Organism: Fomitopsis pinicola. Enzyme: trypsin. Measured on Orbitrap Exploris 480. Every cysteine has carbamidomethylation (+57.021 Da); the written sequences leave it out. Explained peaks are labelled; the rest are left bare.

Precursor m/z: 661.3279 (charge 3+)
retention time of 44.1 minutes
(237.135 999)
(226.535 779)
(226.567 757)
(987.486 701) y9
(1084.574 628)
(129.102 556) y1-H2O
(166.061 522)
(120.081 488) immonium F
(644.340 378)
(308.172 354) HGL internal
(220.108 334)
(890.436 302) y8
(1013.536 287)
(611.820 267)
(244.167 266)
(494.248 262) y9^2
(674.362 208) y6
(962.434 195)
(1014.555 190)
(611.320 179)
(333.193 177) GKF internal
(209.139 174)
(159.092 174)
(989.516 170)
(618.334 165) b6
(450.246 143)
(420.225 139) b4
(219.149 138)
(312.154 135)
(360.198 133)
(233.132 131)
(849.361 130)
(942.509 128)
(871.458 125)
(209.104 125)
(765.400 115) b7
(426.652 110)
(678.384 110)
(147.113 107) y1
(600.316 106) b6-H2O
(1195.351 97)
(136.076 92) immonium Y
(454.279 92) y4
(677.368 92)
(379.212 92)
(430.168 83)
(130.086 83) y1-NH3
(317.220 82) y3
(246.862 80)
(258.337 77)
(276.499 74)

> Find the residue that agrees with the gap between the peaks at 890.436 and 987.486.
Here the gap is 97.050, a match for proline (P) with its residue mass of 97.053.

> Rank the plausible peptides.
SGKFPTFTEPSEGYHGLK
Probability correct: 99%

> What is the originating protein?
Putative O-acetylhomoserine-lyase (DAEQUDRAFT_693909, A0A165NXJ8, Daedalea quercina), residues 237 to 254; it is shared, with other genes numbering 1.